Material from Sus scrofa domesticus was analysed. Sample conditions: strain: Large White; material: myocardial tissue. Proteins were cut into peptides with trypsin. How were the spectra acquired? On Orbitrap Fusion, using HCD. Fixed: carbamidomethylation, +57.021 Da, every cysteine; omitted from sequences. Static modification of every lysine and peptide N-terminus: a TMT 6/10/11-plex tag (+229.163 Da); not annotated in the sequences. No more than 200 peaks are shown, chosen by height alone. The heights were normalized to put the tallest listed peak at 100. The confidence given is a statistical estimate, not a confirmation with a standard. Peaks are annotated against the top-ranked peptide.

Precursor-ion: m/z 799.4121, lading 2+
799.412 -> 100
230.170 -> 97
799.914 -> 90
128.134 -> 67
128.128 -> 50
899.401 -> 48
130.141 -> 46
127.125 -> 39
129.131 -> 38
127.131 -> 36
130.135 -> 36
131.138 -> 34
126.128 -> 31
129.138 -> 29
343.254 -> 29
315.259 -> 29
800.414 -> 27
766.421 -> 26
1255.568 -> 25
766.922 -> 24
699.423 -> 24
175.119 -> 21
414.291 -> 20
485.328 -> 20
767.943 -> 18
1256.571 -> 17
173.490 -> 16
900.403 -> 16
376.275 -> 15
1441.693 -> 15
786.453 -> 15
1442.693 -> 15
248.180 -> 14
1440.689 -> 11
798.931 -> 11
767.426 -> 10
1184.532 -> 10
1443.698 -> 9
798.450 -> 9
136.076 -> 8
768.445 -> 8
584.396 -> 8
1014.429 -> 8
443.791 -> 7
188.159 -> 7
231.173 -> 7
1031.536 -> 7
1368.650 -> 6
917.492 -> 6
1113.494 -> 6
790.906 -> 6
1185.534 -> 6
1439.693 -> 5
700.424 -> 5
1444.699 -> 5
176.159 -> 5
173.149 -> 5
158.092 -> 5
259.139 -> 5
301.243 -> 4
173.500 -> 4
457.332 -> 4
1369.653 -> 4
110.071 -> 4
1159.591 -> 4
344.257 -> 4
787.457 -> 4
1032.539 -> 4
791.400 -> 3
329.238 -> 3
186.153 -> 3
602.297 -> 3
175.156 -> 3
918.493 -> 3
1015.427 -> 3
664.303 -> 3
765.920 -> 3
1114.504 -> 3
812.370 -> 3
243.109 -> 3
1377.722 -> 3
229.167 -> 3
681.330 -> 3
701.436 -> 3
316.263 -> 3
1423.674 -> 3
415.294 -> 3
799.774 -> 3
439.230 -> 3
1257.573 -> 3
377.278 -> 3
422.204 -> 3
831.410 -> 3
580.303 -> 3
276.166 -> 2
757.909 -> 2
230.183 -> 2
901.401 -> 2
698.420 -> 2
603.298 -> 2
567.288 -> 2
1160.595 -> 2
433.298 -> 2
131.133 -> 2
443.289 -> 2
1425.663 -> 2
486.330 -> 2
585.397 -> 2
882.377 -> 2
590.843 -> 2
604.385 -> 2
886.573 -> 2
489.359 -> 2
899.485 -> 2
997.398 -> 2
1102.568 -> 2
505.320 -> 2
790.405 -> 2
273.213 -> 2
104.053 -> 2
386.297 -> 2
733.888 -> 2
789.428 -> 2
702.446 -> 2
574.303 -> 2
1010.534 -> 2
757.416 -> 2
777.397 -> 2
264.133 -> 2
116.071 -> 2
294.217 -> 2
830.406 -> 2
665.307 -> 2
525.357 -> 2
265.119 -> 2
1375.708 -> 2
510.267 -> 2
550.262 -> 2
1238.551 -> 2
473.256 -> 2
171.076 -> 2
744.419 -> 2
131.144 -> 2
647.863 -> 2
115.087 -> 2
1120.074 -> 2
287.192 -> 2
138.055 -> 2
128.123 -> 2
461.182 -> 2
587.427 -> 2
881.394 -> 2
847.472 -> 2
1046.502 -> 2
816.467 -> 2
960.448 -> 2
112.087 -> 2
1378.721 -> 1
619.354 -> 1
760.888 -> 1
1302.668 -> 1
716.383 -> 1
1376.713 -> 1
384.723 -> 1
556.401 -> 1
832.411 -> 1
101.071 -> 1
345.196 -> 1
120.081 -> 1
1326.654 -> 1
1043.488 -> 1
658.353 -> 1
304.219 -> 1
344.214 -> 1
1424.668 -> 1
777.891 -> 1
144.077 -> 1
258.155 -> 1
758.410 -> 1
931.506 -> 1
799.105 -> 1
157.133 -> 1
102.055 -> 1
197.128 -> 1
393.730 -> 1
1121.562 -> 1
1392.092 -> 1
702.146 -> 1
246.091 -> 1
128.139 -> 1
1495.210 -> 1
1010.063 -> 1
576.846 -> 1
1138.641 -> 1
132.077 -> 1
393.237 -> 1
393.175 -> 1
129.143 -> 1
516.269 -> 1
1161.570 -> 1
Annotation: 175.119 y(1) +R | 276.166 y(2) +T | 439.230 y(3) +Y | 567.288 y(4) +Q | 681.330 y(5) +N | 812.370 y(6) +M | 899.401 y(7) +S | 1014.429 y(8) +D | 1113.494 y(9) +V | 1184.532 y(10) +A | 1255.568 y(11) +A | 343.254 b(1) +I | 414.291 b(2) +A | 485.328 b(3) +A | 584.396 b(4) +V | 699.423 b(5) +D | 786.453 b(6) +S | 917.492 b(7) +M | 1031.536 b(8) +N | 1159.591 b(9) +Q | 158.092 y(1)-NH3 | 258.155 y(2)-H2O | 259.139 y(2)-NH3 | 422.204 y(3)-NH3 | 550.262 y(4)-NH3 | 664.303 y(5)-NH3 | 881.394 y(7)-H2O | 882.377 y(7)-NH3 | 997.398 y(8)-NH3 | 1238.551 y(11)-NH3 | 899.485 b(7)-H2O | 315.259 a(1) | 386.297 a(2) | 457.332 a(3) | 556.401 a(4) | 790.405 parent-H2O++ | 790.906 parent-NH3++ | 799.412 parent++ | 243.109 NQ internal | 246.091 MN internal | 265.119 YT internal | 393.175 QYT internal | 461.182 SMNQ internal | 101.071 immonium Q | 104.053 immonium M | 112.087 immonium R-NH3 | 136.076 immonium Y | 230.170 whole tag | 126.128 reporter | 127.125 reporter | 127.131 reporter | 128.123 reporter | 128.128 reporter | 128.134 reporter | 128.139 reporter | 129.131 reporter | 129.138 reporter | 129.143 reporter | 130.135 reporter | 130.141 reporter | 131.133 reporter | 131.138 reporter | 131.144 reporter | 231.173 whole tag isotope | 316.263 a(1) isotope | 344.257 b(1) isotope | 415.294 b(2) isotope | 486.330 b(3) isotope | 585.397 b(4) isotope | 665.307 y(5)-NH3 isotope | 700.424 b(5) isotope | 787.457 b(6) isotope | 791.400 parent-NH3++ isotope | 799.914 parent++ isotope | 800.414 parent++ 2nd isotope | 900.403 y(7) isotope | 901.401 y(7) 2nd isotope | 918.493 b(7) isotope | 1015.427 y(8) isotope | 1032.539 b(8) isotope | 1114.504 y(9) isotope | 1160.595 b(9) isotope | 1185.534 y(10) isotope | 1256.571 y(11) isotope | 1257.573 y(11) 2nd isotope
Sequence: IAAVDSMNQYTR (confident, 99%)
Mods: only the fixed ones
Formula: C65[13C]4H113N18[15N]O22S
Mass error: -2.3 ppm
Matched intensity: 74%
Backbone bonds with an ion: 11 of 11
Precursor neutral mass: 1596.810 Da
Residues whose order the peaks leave open: none